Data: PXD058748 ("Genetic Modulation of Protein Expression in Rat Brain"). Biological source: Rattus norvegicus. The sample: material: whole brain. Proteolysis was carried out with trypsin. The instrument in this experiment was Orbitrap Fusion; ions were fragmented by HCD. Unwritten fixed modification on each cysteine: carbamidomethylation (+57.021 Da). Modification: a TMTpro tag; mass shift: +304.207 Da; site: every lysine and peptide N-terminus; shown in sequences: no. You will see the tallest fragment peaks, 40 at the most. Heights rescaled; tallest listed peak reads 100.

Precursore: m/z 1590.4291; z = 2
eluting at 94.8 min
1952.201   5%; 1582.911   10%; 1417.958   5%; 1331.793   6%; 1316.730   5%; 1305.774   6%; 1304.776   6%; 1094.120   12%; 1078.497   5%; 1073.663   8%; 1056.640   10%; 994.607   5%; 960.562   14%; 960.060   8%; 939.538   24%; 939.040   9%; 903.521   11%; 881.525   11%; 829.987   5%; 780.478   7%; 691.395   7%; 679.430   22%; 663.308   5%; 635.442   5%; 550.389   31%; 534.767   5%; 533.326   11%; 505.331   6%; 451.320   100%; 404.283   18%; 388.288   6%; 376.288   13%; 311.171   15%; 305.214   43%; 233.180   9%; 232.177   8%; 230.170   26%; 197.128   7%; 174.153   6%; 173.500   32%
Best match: VETGILRPGMVVTFAPVNITTEVK
Confidence: 0.90
PTMs: only the fixed ones
Error: +4.8 ppm
Matched intensity: 59%
Order not shown by the fragments: T3-G4, I5-R7, P8-A15, P16-N18
Ions assigned:
- y1, 451.320
- y2, 550.389
- y3, 679.430
- y4, 780.478
- y5, 881.525
- y6, 994.607
- y9, 1304.776
- b1, 404.283
- b2, 533.326
- b4, 691.395
- b7, 1073.663
- b7-NH3, 1056.640
- a1, 376.288
- a2, 505.331
- PV internal, 197.128
- PVN internal, 311.171
- tag ion, 305.214
- y9 13C, 1305.774